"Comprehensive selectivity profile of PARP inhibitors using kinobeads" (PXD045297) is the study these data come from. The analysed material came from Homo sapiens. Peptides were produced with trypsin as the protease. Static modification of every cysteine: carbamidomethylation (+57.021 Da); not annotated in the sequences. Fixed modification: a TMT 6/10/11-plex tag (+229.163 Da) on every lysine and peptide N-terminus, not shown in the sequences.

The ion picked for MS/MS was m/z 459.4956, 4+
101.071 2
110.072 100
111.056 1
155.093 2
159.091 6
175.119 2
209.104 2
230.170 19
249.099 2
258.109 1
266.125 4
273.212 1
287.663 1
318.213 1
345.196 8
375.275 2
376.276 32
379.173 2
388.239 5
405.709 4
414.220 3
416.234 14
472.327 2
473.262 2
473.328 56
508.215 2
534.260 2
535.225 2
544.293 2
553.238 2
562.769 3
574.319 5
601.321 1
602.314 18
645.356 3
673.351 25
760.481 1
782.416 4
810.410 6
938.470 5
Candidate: DAWAHQEGTHPK, 0.99
PTMs: only the fixed ones | Matched intensity: 91% | Backbone bonds with an ion: 10 of 11 | Protein's organism: Homo sapiens | Measured neutral mass: 1833.953 Da | Termini: one end was not made by the enzyme
Annotation: y1 = 376.276, y2 = 473.328, b1 = 345.196, b2 = 416.234, b3 = 602.314, b4 = 673.351, b5 = 810.410, b5^2+ = 405.709, b6 = 938.470, b7^2+ = 534.260, b8^2+ = 562.769, a2 = 388.239, a3 = 574.319, a4 = 645.356, a5 = 782.416, int AH = 209.104, int QE = 258.109, int HQ = 266.125, imm(Q) = 101.071, imm(H) = 110.072, imm(W) = 159.091, cleaved tag = 230.170